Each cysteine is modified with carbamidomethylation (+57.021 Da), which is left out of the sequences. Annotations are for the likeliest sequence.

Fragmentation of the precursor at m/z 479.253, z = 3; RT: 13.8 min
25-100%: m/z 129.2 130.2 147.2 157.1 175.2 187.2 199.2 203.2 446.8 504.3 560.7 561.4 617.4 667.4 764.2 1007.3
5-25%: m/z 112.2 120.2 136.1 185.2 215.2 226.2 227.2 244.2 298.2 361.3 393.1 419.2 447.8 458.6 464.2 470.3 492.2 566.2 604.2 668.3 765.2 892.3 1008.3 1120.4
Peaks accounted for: [(147.2, "y_1"), (361.3, "y_3"), (604.2, "y_5"), (764.2, "y_6"), (892.3, "y_7"), (446.8, "y_7(2+)"), (1007.3, "y_8"), (504.3, "y_8(2+)"), (1120.4, "y_9"), (560.7, "y_9(2+)"), (617.4, "y_10(2+)"), (203.2, "b_2"), (215.2, "b_4(2+)"), (175.2, "a_2"), (298.2, "y_7(3+) or b_3-H2O"), (765.2, "y_6 13C"), (1008.3, "y_8 13C")]
Candidates:
  TTILDKCNETIK, high
Formula: C60H106N16O22S
Explained intensity: 47%
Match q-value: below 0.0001
Protein match: Heat shock 70 kDa protein cognate 4 (Hsc70-4, P11147)
Residues: 568-579
Precursor neutral mass: 1434.737 Da

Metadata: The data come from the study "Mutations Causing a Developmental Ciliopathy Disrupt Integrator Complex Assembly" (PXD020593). Species in the dataset: Drosophila melanogaster and Homo sapiens. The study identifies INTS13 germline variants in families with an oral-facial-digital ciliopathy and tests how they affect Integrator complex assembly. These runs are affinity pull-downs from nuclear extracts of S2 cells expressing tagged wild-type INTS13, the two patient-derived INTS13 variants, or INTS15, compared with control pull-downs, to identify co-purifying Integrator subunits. Conditions of this sample: strain: S2. Proteolytic enzyme: trypsin. The experiment used Orbitrap Fusion as its mass spectrometer. Fragment m/z values are accurate only to about 0.5.